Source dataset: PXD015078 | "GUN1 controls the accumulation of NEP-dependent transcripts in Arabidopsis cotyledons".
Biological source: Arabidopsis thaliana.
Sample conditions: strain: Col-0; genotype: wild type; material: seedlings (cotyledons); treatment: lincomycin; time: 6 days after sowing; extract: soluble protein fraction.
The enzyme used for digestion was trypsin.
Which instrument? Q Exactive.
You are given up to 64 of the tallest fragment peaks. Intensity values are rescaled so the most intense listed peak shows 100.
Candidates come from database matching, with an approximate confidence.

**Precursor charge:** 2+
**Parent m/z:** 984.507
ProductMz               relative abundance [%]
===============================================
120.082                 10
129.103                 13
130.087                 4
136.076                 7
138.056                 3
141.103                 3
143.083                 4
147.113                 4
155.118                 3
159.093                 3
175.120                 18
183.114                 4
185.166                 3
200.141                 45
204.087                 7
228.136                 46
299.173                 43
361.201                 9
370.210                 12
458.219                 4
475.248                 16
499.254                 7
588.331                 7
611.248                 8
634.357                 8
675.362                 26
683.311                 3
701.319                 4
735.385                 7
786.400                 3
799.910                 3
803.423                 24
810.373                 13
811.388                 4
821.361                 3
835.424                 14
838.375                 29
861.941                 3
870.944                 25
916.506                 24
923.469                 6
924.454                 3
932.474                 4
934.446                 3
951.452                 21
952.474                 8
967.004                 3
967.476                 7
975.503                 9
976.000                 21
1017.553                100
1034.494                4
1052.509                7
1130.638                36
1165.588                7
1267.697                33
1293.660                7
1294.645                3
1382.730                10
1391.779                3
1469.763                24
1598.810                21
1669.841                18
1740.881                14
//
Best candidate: NIAAESDHITLQSINWR
Confidence: 99%
PTMs: none
Calculated mass: 1966.9861 Da
Explained intensity: 85%
Backbone bonds with an ion: 15 of 16
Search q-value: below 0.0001
Neutral mass: 1966.999 Da
Order not fixed by the main ion series: N1-I2
Assigned peaks: 143.083 is int AA, 159.093 is W immonium, 175.120 is y1, 200.141 is a2, 228.136 is b2, 299.173 is b3, 361.201 is y2, 370.210 is b4, 458.219 is y3-17, 475.248 is y3, 499.254 is b5, 588.331 is y4, 634.357 is y10^2, 675.362 is y5, 683.311 is b7-18, 701.319 is b7, 735.385 is y12^2, 786.400 is y6-17, 799.910 is y13^2, 803.423 is y6, 835.424 is y14^2, 838.375 is b8, 861.941 is y15-18^2, 870.944 is y15^2, 916.506 is y7, 923.469 is a9, 951.452 is b9, 975.503 is p-18^2, 976.000 is p-17^2, 1017.553 is y8, 1034.494 is b10-18, 1052.509 is b10, 1130.638 is y9, 1165.588 is b11, 1267.697 is y10, 1293.660 is b12, 1382.730 is y11, 1469.763 is y12, 1598.810 is y13, 1669.841 is y14, 1740.881 is y15